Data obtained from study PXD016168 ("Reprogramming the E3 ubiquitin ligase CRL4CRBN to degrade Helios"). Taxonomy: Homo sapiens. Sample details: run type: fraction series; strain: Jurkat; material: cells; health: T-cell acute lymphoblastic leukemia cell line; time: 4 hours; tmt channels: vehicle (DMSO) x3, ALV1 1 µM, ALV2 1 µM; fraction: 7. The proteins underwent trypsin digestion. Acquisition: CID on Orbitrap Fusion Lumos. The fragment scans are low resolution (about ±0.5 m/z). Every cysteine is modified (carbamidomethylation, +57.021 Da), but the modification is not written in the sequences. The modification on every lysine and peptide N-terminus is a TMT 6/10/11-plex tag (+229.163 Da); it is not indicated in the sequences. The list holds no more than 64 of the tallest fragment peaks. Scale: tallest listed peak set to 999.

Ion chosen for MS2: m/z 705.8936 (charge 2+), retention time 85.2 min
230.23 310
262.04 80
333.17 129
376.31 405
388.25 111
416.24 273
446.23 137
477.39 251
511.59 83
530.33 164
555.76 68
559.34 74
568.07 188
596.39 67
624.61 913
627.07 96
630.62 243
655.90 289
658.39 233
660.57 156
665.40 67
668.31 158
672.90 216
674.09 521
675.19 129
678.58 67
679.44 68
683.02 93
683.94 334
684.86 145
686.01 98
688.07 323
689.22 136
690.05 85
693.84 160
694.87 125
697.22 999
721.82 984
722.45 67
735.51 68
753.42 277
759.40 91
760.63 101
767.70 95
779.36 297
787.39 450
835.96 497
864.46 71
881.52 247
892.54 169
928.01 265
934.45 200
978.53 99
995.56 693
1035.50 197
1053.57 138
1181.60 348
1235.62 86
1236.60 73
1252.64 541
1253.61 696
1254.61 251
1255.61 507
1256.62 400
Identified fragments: 376.31 = y1 +K, 477.39 = y2 +T, 624.61 = y3 +F, 753.42 = y4 +E, 881.52 = y5 +Q, 995.56 = y6 +N, 416.24 = b1 +W, 530.33 = b2 +N, 658.39 = b3 +Q, 787.39 = b4 +E, 934.45 = b5 +F, 1035.50 = b6 +T, 735.51 = y4-H2O, 864.46 = y5-NH3, 978.53 = y6-NH3, 388.25 = a1, 759.40 = a4, 697.22 = prec-H2O^2
Best candidate: WNQEFTK
Match confidence: 0.99
PTMs: only the fixed ones | Error: +1.2 ppm | Intensity explained: 36% | Source protein: Endoribonuclease Dicer (DICER1, Q9UPY3) | Residues: 138-144 | Order not shown by the fragments: none